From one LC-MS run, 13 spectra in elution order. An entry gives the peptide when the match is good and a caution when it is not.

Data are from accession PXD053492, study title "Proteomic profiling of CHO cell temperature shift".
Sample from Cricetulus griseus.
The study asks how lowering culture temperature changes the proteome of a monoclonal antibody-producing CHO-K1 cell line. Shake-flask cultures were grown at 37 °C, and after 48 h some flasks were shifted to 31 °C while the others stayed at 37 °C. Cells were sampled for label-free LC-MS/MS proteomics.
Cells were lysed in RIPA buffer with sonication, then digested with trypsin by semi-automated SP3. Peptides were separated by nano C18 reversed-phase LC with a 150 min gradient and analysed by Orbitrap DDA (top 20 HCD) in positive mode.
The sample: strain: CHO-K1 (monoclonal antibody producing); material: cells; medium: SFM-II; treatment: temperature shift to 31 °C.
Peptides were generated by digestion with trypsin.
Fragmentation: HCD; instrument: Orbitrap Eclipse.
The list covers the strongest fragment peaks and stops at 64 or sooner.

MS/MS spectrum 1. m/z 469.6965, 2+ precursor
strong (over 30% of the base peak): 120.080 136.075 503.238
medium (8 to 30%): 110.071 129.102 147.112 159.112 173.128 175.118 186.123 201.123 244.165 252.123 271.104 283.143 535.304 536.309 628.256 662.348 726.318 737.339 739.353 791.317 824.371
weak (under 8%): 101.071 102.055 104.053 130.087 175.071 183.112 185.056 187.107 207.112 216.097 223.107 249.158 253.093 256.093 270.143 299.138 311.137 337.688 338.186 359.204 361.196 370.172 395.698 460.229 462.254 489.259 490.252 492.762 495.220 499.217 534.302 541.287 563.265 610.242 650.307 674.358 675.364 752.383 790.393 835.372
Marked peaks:
102.055: E immonium
110.071: H immonium
120.080: F immonium
136.075: Y immonium
253.093: y2-H2O
271.104: y2
283.143: a2
311.137: b2
370.172: y3
495.220: int(EEVH)
499.217: y4
610.242: y5-H2O
628.256: y5
791.317: y6
Best candidate: FYEEVHD - highly likely, 85%; else another sequence or form - less likely, 15%
Modified residues: none | Monoisotopic mass: 937.3818 Da | Order not shown by the fragments: H6-D7

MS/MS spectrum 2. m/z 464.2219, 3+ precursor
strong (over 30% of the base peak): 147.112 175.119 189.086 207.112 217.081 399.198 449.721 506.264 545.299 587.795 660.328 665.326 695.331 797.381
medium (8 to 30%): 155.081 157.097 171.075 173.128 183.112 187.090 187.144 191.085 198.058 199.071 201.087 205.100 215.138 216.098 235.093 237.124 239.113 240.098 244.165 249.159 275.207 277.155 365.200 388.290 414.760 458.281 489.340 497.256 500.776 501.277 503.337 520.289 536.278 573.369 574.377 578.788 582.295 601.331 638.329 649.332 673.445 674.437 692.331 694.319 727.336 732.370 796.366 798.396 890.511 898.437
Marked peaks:
175.119: y1
187.144: int(LT-CO)
189.086: a2
199.071: b2-H2O
215.138: int(LT)
217.081: b2
239.113: int(TH)
249.159: int(YL-CO)
277.155: int(YL)
399.198: y7²⁺
449.721: y8²⁺
497.256: y9-H2O²⁺
506.264: y9²⁺
545.299: y5
578.788: y10-H2O²⁺
587.795: y10²⁺
660.328: y6
797.381: y7
898.437: y8
Best candidate: DTYLTHDSPSVR - almost certain, 99%
Modified residues: none | Monoisotopic mass: 1389.6525 Da | From protein: U1 small nuclear ribonucleoprotein C (Snrpc, A0A8C2LUF4) | Order not shown by the fragments: D1-T2, S8-V11

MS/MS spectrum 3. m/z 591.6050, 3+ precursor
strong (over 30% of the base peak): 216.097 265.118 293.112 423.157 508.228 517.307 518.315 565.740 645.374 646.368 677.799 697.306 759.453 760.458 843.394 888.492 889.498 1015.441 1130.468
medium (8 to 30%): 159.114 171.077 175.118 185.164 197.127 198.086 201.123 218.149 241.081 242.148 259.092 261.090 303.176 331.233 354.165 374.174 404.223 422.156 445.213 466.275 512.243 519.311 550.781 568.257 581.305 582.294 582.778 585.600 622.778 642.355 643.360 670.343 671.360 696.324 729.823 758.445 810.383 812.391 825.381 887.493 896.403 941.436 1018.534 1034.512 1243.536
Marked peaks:
175.118: y1
198.086: b2-H2O
216.097: b2
466.275: y3
508.228: y8²⁺
512.243: b5-H2O
565.740: y9²⁺
581.305: y4
585.600: precursor-H2O³⁺
677.799: y11-NH3²⁺
696.324: y5
729.823: y12²⁺
825.381: y6-H2O
843.394: y6
1015.441: y8
1130.468: y9
1243.536: y10
Best candidate: QSVSQIDGDFDDYKR - almost certain, 99%
Modified residues: none | Monoisotopic mass: 1771.8013 Da | Order not shown by the fragments: Q1-S2, S4-Q5, G8-D9, Y13-K14

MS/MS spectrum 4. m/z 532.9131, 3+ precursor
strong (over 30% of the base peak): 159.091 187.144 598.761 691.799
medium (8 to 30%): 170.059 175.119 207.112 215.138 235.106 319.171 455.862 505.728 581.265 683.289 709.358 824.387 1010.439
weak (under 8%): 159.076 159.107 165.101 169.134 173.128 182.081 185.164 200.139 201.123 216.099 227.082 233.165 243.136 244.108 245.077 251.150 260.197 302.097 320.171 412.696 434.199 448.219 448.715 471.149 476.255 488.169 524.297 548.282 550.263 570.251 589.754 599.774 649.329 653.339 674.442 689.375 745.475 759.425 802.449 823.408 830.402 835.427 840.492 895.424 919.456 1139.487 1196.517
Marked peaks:
159.091: W immonium
175.119: y1
187.144: a2
215.138: b2
244.108: int(WG)
245.077: int(ED)
302.097: int(GED)
319.171: y3
412.696: y7²⁺
434.199: y4
448.219: y8²⁺
505.728: y9²⁺
570.251: y10²⁺
581.265: y5
589.754: y11-H2O²⁺
598.761: y11²⁺
683.289: y12-NH3²⁺
691.799: y12²⁺
709.358: y6
824.387: y7
895.424: y8
1010.439: y9
1139.487: y10
1196.517: y11
Best candidate: TLWGEDADKFDGSR - almost certain, 99%
Modified residues: none | Monoisotopic mass: 1595.7216 Da | Order not shown by the fragments: T1-L2, G12-S13

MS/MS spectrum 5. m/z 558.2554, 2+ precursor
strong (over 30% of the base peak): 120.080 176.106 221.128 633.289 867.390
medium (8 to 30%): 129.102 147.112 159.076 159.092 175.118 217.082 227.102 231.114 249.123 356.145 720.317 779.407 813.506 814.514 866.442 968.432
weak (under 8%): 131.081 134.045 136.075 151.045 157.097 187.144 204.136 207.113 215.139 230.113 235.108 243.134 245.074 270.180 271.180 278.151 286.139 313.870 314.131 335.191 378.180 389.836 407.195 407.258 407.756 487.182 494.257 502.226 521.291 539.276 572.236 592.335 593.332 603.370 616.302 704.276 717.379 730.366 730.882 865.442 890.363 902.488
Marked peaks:
120.080: F immonium
129.102: y1-H2O
147.112: y1
207.113: int(FS-CO)
221.128: a2
227.102: int(PE)
231.114: b2-H2O
235.108: int(FS)
249.123: b2
278.151: y2
314.131: int(SPE)
356.145: int(PEE)
378.180: b3-H2O
407.195: y3
487.182: int(PEEM)
633.289: y5
720.317: y6
867.390: y7
968.432: y8
Best candidate: FTFSPEEMK - almost certain, 99%
Modified residues: none | Monoisotopic mass: 1114.5005 Da | From protein: Aldo-keto reductase family 1 member A1 (AKR1A1, O70473) | Order not shown by the fragments: P5-E6

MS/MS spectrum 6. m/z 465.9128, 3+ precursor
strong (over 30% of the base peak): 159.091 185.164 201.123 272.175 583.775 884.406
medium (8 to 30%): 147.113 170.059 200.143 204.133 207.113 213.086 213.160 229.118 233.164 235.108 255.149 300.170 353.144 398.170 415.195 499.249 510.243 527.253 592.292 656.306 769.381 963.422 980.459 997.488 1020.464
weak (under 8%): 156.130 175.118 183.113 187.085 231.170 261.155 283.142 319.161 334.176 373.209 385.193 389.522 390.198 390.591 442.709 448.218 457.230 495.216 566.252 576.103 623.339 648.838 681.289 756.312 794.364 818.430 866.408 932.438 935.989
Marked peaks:
147.113: y1
159.091: W immonium
185.164: a2
201.123: int(LD-CO)
204.133: y2
213.160: b2
229.118: int(LD)
272.175: int(IW-CO)
300.170: int(IW)
319.161: y3
385.193: y7²⁺
390.198: y4
415.195: int(WLD)
442.709: y8²⁺
495.216: int(DIEH)
499.249: y9²⁺
527.253: y5
583.775: y10-NH3²⁺
592.292: y10²⁺
648.838: y11²⁺
656.306: y6
769.381: y7
866.408: y8-H2O
884.406: y8
980.459: y9-NH3
997.488: y9
Best candidate: VIWLDIEHADGK - almost certain, 99%
Modified residues: none | Monoisotopic mass: 1394.7194 Da | Order not shown by the fragments: none

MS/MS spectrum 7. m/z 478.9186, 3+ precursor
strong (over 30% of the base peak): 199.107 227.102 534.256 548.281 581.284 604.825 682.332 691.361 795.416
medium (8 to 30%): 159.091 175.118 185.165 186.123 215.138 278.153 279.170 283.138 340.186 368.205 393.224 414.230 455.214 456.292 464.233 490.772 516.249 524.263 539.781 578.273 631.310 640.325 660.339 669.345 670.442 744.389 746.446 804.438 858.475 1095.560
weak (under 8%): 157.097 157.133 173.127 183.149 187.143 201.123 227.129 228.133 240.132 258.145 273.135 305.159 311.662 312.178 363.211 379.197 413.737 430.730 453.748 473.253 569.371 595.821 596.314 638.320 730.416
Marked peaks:
159.091: W immonium
240.132: b2-H2O
258.145: b2
278.153: y2
464.233: y3
516.249: b4-H2O
534.256: b4
578.273: y4
631.310: b5
691.361: y5
744.389: b6
804.438: y6
Best candidate: KEFEPLLNWMK - almost certain, 99%
Modified residues: none | Monoisotopic mass: 1433.7377 Da | From protein: Endoplasmin (Hsp90b1, G3HQM6) | Order not shown by the fragments: K1-E2, F3-E4, M10-K11

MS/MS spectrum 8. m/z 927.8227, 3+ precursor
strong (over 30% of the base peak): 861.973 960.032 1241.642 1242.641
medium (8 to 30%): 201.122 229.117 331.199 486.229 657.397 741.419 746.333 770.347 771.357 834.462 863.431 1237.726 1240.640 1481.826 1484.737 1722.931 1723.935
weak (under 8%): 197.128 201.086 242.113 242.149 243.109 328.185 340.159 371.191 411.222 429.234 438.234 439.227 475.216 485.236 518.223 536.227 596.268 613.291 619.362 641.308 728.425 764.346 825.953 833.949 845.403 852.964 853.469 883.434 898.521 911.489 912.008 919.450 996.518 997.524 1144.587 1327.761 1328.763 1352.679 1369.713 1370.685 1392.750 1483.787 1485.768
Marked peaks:
197.128: int(VP)
201.086: int(EA)
201.122: a2
229.117: b2
242.113: int(PGS)
242.149: int(AVA)
328.185: b3
331.199: y3
371.191: int(EAVA)
411.222: b4-H2O
429.234: b4
438.234: int(PVPGS)
619.362: y12²⁺
657.397: y6
728.425: y7
741.419: y14²⁺
746.333: b7-H2O
764.346: b7
845.403: b8-H2O
852.964: y17-H2O²⁺
853.469: y17-NH3²⁺
861.973: y17²⁺
863.431: b8
898.521: y9
960.032: y19²⁺
1237.726: y12
1481.826: y14
1722.931: y17
1723.935: y17 iso1
Best candidate: VEVTYDGVPVPGSPFPLEAVAPTKPSK - highly likely, 90%
Modified residues: none | Monoisotopic mass: 2780.4636 Da | Order not shown by the fragments: V1-E2, Y5-G7, P9-V10, P11-S13, P14-F15, P16-E18, A19-V20, P22-K24, P25-K27

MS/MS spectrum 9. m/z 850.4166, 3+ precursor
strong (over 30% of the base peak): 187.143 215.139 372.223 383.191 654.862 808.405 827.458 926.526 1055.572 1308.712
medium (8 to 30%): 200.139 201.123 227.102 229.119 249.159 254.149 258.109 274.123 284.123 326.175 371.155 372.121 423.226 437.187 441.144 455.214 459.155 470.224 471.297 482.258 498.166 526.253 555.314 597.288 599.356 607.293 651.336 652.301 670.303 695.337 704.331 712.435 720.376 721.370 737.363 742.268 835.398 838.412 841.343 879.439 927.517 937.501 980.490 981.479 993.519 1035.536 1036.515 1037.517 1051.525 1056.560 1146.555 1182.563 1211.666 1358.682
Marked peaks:
200.139: y2-H2O
201.123: y2-NH3
227.102: int(PE)
229.119: int(EV)
254.149: int(PGV)
284.123: int(GPE)
371.155: int(SGPE)
372.121: b3
372.223: y4
383.191: int(GPEV)
441.144: b4-H2O
455.214: int(PEVE)
459.155: b4
471.297: y5
482.258: int(PGVEV)
498.166: b5-H2O
526.253: int(PEVEA)
597.288: int(PGVEVD)
599.356: y6
654.862: y13²⁺
712.435: y7
742.268: b7
827.458: y8
841.343: b8
926.526: y9
1055.572: y10
1211.666: y12
1308.712: y13
Best candidate: C(pyrocam)EVSGPEVEASLPGVEVDIQVPGAK - more likely than not, 70%; else another sequence or form - less likely, 30%

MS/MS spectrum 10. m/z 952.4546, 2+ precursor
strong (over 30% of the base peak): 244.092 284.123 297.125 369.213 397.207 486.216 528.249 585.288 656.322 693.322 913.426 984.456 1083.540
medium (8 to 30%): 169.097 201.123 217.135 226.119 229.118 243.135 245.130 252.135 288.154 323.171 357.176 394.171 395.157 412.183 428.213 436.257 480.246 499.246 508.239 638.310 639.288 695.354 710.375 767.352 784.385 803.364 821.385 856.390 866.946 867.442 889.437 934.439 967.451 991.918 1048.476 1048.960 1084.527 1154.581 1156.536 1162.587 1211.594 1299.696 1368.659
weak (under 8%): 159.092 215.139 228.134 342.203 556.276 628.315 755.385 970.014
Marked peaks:
169.097: int(PA)
201.123: int(EV-CO)
215.139: int(LE-CO)
217.135: int(IM-CO)
226.119: int(QP)
228.134: int(VQ)
229.118: int(EV)
243.135: int(LE)
244.092: b2
245.130: int(IM)
284.123: int(PAD)
297.125: y2
342.203: int(LEV)
357.176: b3
397.207: int(PADI)
412.183: int(QPAD)
428.213: int(EVAQ)
486.216: b4
528.249: int(PADIM)
585.288: b5
638.310: b6-H2O
639.288: b6-NH3
656.322: b6
693.322: y6
767.352: b7-NH3
784.385: b7
803.364: y7-H2O
821.385: y7
913.426: b8
967.451: b9-NH3
984.456: b9
1083.540: b10
1211.594: b11
Best candidate: DQLEVAQEAVQPADIMF - almost certain, 99%
Modified residues: none | Monoisotopic mass: 1902.9033 Da | Order not shown by the fragments: D1-Q2, P12-I15, M16-F17

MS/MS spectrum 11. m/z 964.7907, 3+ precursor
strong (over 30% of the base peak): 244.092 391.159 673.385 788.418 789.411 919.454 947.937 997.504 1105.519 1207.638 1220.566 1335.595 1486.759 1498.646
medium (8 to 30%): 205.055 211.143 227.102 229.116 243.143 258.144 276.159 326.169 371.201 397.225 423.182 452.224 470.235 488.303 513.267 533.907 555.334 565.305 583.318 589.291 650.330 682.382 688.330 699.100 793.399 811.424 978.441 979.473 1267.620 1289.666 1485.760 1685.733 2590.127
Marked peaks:
211.143: int(PL)
229.116: int(VE)
258.144: y2-H2O
276.159: y2
397.225: int(WPL)
452.224: b7-H2O
470.235: b7
488.303: y4
565.305: b8-H2O
583.318: b8
673.385: y6
682.382: b9
788.418: y7
811.424: b10
919.454: y8
947.937: y15²⁺
997.504: b11
1105.519: y9
1207.638: b13
1220.566: y10
1335.595: y11
1498.646: y12
Best candidate: GGGVGAALVEWPLWYDDWMDGQLVEK at M+1 - almost certain, 99%
Modified residues: none | Monoisotopic mass: 2890.3636 Da | Order not shown by the fragments: G1-A7, P12-L13, G21-Q22, L23-V24, E25-K26

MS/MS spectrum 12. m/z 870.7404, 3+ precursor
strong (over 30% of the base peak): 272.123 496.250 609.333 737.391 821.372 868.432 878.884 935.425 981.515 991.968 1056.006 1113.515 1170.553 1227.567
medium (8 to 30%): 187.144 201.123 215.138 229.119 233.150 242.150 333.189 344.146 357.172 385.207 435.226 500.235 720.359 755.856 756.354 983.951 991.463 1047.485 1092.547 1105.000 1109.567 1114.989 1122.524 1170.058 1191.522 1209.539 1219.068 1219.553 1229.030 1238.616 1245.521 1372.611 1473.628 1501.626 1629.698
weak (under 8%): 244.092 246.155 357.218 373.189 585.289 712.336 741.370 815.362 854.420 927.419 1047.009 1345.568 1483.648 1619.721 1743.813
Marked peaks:
201.123: int(DL-CO)
229.119: int(DL)
242.150: int(QL)
244.092: int(DQ)
246.155: y2
272.123: b3
333.189: y3
344.146: int(DLD)
373.189: int(QLM)
385.207: b4
496.250: y4
500.235: b5
609.333: y5
720.359: y6-NH3
737.391: y6
741.370: b7
868.432: y7
878.884: y14²⁺
935.425: y15²⁺
981.515: y8
991.463: b9
991.968: y16²⁺
1047.485: y17-NH3²⁺
1056.006: y17²⁺
1092.547: y9-NH3
1105.000: y18-NH3²⁺
1109.567: y9
1113.515: y18²⁺
1122.524: b10
1170.058: y19²⁺
1170.553: y19²⁺ iso1
1191.522: b11-H2O
1209.539: b11
1219.068: y20-NH3²⁺
1227.567: y20²⁺
1238.616: y10
1372.611: b12
1483.648: b13-H2O
1501.626: b13
1629.698: b14
Best candidate: GVDLDQLLDMSYEQLMQLYSAR with a sodium ion in place of a proton (+21.982 Da); the site is not settled - highly likely, 90%

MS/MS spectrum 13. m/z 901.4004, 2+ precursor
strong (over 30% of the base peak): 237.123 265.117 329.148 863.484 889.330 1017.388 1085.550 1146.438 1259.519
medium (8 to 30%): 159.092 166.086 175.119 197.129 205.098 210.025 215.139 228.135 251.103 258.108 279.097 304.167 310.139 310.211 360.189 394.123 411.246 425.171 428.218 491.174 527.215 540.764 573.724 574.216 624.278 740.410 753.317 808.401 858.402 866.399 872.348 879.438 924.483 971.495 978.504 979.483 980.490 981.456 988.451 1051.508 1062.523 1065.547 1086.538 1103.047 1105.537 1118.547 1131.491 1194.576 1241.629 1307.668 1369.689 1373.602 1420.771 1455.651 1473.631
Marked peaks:
159.092: W immonium
166.086: y1
251.103: a2
279.097: b2
310.139: int(DPP)
329.148: y2
394.123: b3
491.174: b4
624.278: int(PPDWQ)
753.317: int(PPDWQE)
889.330: b7
1017.388: b8
1146.438: b9
1259.519: b10
1455.651: b12-H2O
1473.631: b12
Best candidate: YDDPPDWQEILTYF - almost certain, 99%
Modified residues: none | Monoisotopic mass: 1800.7883 Da | Order not shown by the fragments: Y1-D2, P5-W7, L11-T12